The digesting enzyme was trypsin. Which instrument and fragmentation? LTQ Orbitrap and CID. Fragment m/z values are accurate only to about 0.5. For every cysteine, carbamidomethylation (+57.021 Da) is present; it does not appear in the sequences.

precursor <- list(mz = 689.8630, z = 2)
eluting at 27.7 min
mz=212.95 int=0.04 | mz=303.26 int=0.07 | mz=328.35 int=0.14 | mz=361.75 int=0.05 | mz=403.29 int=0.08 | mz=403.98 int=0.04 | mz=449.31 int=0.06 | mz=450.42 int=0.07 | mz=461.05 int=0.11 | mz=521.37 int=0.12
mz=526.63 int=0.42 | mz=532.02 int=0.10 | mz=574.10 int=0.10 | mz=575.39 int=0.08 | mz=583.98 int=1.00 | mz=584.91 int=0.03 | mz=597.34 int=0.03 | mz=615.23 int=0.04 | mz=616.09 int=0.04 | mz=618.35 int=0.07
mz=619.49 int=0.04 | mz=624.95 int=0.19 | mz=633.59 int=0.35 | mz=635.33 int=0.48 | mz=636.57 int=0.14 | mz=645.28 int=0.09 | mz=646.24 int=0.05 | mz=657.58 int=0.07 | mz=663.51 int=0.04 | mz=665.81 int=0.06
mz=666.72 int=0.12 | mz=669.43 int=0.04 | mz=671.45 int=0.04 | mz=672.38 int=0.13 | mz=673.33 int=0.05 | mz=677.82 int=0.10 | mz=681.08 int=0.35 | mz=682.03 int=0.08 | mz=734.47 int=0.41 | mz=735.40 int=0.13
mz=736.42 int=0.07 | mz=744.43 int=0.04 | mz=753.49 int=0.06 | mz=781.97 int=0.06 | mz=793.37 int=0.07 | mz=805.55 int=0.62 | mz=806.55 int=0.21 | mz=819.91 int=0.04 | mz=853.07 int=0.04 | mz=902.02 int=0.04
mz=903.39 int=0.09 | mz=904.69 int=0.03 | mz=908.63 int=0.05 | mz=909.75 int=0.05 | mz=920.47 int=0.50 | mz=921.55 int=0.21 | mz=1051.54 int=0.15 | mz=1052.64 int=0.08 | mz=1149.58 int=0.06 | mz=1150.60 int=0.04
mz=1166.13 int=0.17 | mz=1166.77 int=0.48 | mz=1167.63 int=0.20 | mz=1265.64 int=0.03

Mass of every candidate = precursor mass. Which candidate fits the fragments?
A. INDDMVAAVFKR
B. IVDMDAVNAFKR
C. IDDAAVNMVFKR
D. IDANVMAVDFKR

Option B.

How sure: high
Marked peaks: {"303.26": "y2+", "328.35": "b3+", "403.29": "y7++", "450.42": "y3+", "461.05": "y8++", "521.37": "y4+", "526.63": "y9++", "574.10": "b5+", "583.98": "y10++", "618.35": "y5-NH3+", "633.59": "y11++", "635.33": "y5+", "645.28": "b6+", "681.08": "precursor-H2O++", "734.47": "y6+", "735.40": "y6+ iso1", "744.43": "b7+", "805.55": "y7+", "806.55": "y7+ iso1", "903.39": "y8-NH3+", "920.47": "y8+", "921.55": "y8+ iso1", "1051.54": "y9+", "1052.64": "y9+ iso1", "1149.58": "y10-NH3+", "1150.60": "y10-NH3+ iso1", "1166.77": "y10+", "1167.63": "y10+ iso1", "1265.64": "y11+"}